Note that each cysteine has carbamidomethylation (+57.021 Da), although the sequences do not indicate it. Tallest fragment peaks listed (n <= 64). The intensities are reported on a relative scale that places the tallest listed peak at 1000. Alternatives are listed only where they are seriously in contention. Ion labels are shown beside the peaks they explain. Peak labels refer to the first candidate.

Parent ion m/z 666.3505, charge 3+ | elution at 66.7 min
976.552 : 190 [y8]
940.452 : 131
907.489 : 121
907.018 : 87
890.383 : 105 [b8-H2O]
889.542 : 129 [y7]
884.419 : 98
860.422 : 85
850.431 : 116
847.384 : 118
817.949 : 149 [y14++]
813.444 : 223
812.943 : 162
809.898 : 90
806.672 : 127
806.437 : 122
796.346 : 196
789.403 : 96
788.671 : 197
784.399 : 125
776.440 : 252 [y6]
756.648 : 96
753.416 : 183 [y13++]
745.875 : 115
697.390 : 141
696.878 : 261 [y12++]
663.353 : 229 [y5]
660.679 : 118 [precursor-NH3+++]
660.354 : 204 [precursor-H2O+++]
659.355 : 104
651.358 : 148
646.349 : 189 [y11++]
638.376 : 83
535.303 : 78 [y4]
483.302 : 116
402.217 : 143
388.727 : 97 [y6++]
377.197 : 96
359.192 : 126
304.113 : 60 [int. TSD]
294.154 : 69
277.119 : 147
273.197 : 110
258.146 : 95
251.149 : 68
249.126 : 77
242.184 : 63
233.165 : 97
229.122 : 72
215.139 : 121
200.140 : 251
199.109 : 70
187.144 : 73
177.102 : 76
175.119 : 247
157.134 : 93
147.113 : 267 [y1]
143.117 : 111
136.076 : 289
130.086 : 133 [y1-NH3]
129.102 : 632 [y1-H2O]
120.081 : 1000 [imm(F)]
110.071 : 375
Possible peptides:
#1 QSFELTSDLSILQMTRK	99%
Modifications: none
Formula: C86H145N23O29S
Monoisotopic mass: 1996.0299 Da
Share of listed intensity explained: 43%
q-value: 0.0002
Neutral mass: 1996.030 Da

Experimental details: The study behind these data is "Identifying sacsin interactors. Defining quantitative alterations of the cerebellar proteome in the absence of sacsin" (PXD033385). The study covers Homo sapiens and Mus musculus. Experimental condition: strain: C57BL/6; material: cerebellum; genotype: wild type; extract: whole tissue lysate (8 M urea); method: Orbitrap Exploris 480. For digestion, trypsin was used. Fragmentation: HCD.